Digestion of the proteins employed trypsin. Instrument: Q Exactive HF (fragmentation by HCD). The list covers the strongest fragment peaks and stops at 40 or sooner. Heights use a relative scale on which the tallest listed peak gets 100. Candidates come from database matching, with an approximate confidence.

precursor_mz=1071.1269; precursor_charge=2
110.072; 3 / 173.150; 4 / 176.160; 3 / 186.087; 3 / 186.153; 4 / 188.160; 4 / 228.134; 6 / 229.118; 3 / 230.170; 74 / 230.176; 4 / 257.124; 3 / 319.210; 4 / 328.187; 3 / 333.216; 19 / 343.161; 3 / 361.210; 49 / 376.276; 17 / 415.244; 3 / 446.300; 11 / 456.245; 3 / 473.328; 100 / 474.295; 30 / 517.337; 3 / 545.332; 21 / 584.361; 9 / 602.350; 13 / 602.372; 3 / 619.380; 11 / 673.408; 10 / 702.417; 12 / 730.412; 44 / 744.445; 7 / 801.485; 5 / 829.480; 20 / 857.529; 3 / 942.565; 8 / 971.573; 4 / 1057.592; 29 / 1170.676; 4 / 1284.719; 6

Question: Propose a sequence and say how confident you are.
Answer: [TMT6plex]-MIAGQVLDINLAAEPK[TMT6plex] (prob. 0.99)

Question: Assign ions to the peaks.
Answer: y1 (376.276), y2 (473.328), y3 (602.372), y4 (673.408), y5 (744.445), y6 (857.529), y7 (971.573), b1 (361.210), b2 (474.295), b3 (545.332), b4 (602.350), b5 (730.412), b6 (829.480), b7 (942.565), b8 (1057.592), b9 (1170.676), b10 (1284.719), y3-H2O (584.361), a1 (333.216), a2 (446.300), a3 (517.337), a5 (702.417), a6 (801.485), int GQ (186.087), int QV (228.134), int LD (229.118), int AGQ (257.124), int VLD (328.187), int DIN (343.161), int QVLD (456.245), cleaved tag (230.170)